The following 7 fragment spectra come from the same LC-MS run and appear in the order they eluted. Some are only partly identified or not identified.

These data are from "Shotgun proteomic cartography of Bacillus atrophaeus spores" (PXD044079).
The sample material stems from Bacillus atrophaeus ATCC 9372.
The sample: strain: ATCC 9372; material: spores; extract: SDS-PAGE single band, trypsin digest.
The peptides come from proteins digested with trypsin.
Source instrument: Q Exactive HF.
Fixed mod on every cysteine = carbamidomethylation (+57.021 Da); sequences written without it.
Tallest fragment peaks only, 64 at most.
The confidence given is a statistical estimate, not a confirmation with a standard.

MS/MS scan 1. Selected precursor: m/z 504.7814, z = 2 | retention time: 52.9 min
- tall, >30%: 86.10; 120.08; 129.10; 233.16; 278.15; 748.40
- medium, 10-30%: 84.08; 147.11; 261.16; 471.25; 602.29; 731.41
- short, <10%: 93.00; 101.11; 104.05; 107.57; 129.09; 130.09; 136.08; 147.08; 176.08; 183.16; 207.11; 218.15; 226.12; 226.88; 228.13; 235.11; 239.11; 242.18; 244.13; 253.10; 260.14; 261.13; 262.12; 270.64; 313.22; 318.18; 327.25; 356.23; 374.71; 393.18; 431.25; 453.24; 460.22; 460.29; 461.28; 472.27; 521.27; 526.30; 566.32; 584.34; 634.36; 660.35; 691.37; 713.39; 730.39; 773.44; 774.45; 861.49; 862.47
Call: FLGGIKDMK - 99%
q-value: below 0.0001; Order taken from the database: none
Fragment ions: 147.11 y1 | 278.15 y2 | 393.18 y3 | 521.27 y4 | 634.36 y5 | 691.37 y6 | 748.40 y7 | 374.71 y7 2+ | 861.49 y8 | 431.25 y8 2+ | 261.16 b2 | 318.18 b3 | 731.41 b7 | 129.10 y1-H2O | 130.09 y1-NH3 | 260.14 y2-H2O | 261.13 y2-NH3 | 730.39 y7-H2O | 713.39 b7-H2O | 233.16 a2 | 228.13 LGG internal | 242.18 IK internal | 244.13 KD internal | 356.23 GGIK internal | 84.08 immonium K-NH3 | 86.10 immonium L/I | 101.11 immonium K | 104.05 immonium M | 120.08 immonium F

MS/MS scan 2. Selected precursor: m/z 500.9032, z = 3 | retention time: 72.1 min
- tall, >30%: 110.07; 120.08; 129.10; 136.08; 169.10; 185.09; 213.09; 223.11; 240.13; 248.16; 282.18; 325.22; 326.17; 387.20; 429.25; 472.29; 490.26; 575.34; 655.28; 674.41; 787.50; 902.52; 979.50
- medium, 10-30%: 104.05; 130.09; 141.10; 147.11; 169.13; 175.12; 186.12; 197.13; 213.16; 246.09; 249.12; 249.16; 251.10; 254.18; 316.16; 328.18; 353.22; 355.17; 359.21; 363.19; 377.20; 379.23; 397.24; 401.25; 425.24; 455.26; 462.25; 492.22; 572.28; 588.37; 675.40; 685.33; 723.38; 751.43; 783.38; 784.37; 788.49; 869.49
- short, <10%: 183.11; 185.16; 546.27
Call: MNFEPVKYDMAR - 99%
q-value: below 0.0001; Order taken from the database: F3-E4, P5-V6, M10-A11
Fragment ions: 175.12 y1 | 377.20 y3 | 492.22 y4 | 655.28 y5 | 783.38 y6 | 979.50 y8 | 490.26 y8 2+ | 685.33 y11 2+ | 246.09 b2 | 546.27 y9-NH3 2+ | 104.05 immonium M | 120.08 immonium F | 136.08 immonium Y

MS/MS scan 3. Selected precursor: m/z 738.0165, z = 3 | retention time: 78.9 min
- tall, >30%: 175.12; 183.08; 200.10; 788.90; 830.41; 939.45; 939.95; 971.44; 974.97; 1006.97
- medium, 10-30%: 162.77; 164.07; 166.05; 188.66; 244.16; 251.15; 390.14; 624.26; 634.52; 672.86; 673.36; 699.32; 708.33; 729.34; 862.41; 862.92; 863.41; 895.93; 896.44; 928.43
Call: AQASMM(ox)TMASLEMTNPAVRR - 80%; AQASM(ox)MTMASLEMTNPAVRR - 5%
Too few site-determining ions to place the modification firmly.
Fragment ions, taking the likeliest candidate: 175.12 y1 | 672.86 y12 2+ | 788.90 y14 2+ | 862.41 y15 2+ | 971.44 y17 2+ | 1006.97 y18 2+ | 200.10 b2 | 939.45 y17-CH4SO 2+ | 974.97 y18-CH4SO 2+ | 183.08 b2-NH3 | 673.36 y12 2+ M+1 | 939.95 y17-CH4SO 2+ M+1

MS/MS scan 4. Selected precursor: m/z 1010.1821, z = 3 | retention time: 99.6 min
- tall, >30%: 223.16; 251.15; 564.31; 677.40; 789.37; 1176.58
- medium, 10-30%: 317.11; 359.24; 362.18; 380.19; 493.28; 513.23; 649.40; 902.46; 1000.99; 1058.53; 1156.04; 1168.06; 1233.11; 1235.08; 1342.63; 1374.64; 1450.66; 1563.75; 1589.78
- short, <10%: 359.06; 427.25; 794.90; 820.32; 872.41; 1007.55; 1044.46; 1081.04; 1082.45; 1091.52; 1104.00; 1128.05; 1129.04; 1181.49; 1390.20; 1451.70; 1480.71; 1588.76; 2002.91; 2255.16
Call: HIEIALPPGVTYQEGDHLGVLPSNSQEK - 90%
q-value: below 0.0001; Order taken from the database: H1-I2, P8-E14, G15-L18, G19-V20, P22-K28
Fragment ions: 789.37 y7 | 902.46 y8 | 1058.53 y10 | 1480.71 y14 | 1128.05 y21 2+ | 1176.58 y22 2+ | 1233.11 y23 2+ | 251.15 b2 | 380.19 b3 | 493.28 b4 | 564.31 b5 | 677.40 b6 | 1168.06 y22-NH3 2+ | 362.18 b3-H2O | 427.25 b8-H2O 2+ | 794.90 b15-NH3 2+ | 223.16 a2 | 649.40 a6

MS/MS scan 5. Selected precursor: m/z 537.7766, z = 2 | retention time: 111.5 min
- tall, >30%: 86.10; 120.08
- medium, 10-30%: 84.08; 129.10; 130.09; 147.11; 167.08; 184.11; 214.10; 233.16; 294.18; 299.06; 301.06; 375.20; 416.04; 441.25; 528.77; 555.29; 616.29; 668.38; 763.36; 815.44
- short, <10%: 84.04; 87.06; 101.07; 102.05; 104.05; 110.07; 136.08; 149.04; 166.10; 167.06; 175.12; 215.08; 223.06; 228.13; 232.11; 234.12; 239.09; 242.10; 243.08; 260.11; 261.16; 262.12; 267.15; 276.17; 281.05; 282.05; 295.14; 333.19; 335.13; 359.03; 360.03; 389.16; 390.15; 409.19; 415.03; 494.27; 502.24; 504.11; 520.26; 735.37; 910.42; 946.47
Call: QMFLNFFK - 99%
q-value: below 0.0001; Order taken from the database: Q1-M2
Fragment ions: 147.11 y1 | 294.18 y2 | 441.25 y3 | 555.29 y4 | 668.38 y5 | 815.44 y6 | 260.11 b2 | 520.26 b4 | 129.10 y1-H2O | 130.09 y1-NH3 | 276.17 y2-H2O | 242.10 b2-H2O | 243.08 b2-NH3 | 389.16 b3-H2O | 390.15 b3-NH3 | 502.24 b4-H2O | 616.29 b5-H2O | 763.36 b6-H2O | 910.42 b7-H2O | 101.07 a1 | 232.11 a2 | 528.77 precursor-H2O 2+ | 228.13 LN internal | 233.16 FL-CO internal | 234.12 NF-CO internal | 261.16 FL internal | 262.12 NF internal | 267.15 FF-CO internal | 295.14 FF internal | 375.20 FLN internal | 409.19 NFF internal | 84.04 immonium Q-NH3 | 84.08 immonium K-NH3 | 86.10 immonium L/I | 87.06 immonium N | 104.05 immonium M | 120.08 immonium F

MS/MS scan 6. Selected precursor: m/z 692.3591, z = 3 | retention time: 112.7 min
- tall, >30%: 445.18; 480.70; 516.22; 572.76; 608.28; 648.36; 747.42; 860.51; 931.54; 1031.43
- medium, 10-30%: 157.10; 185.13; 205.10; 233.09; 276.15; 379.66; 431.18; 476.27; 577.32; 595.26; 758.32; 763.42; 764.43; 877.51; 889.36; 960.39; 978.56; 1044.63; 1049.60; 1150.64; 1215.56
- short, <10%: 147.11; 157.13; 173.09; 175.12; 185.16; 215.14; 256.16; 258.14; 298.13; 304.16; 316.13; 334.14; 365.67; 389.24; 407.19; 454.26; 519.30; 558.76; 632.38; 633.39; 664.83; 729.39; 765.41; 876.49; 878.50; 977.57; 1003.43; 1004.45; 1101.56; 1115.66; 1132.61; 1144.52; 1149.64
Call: DRHADYMAALALVATSIEK - 99%
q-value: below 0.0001; Order taken from the database: D1-H3, A4-D5
Fragment ions: 147.11 y1 | 276.15 y2 | 389.24 y3 | 476.27 y4 | 577.32 y5 | 648.36 y6 | 747.42 y7 | 860.51 y8 | 931.54 y9 | 1044.63 y10 | 1115.66 y11 | 205.10 b3 2+ | 595.26 b5 | 298.13 b5 2+ | 758.32 b6 | 379.66 b6 2+ | 889.36 b7 | 445.18 b7 2+ | 960.39 b8 | 480.70 b8 2+ | 1031.43 b9 | 516.22 b9 2+ | 1144.52 b10 | 572.76 b10 2+ | 1215.56 b11 | 608.28 b11 2+ | 664.83 b12 2+ | 258.14 y2-H2O | 157.13 AL-CO internal | 173.09 AT internal | 185.13 AL internal | 256.16 AAL internal

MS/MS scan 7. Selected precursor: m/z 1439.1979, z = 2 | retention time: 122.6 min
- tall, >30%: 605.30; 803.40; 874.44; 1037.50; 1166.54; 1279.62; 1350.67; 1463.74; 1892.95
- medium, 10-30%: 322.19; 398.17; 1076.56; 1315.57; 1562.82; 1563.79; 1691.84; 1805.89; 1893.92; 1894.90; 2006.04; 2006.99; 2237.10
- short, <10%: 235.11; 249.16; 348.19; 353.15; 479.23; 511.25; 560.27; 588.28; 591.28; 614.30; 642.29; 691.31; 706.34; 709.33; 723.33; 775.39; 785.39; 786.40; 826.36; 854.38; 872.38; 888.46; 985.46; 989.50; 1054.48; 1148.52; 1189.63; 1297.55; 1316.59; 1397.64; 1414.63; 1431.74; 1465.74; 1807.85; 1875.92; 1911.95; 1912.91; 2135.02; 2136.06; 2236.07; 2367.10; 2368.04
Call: YAYIMTELSNEVIALEYAPTPGEFR - 99%
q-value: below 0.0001; Order taken from the database: Y1-A2, P21-E23, F24-R25
Fragment ions: 322.19 y2 | 605.30 y5 | 706.34 y6 | 803.40 y7 | 874.44 y8 | 1037.50 y9 | 1166.54 y10 | 1279.62 y11 | 1350.67 y12 | 1463.74 y13 | 1562.82 y14 | 1691.84 y15 | 1805.89 y16 | 1892.95 y17 | 2006.04 y18 | 2135.02 y19 | 2236.07 y20 | 2367.10 y21 | 235.11 b2 | 398.17 b3 | 511.25 b4 | 642.29 b5 | 872.38 b7 | 985.46 b8 | 1315.57 b11 | 1414.63 b12 | 588.28 y5-NH3 | 785.39 y7-H2O | 1148.52 y10-H2O | 1875.92 y17-NH3 | 854.38 b7-H2O | 1054.48 b9-H2O | 1297.55 b11-H2O | 1397.64 b12-NH3 | 614.30 a5 | 348.19 AYI internal | 479.23 AYIM internal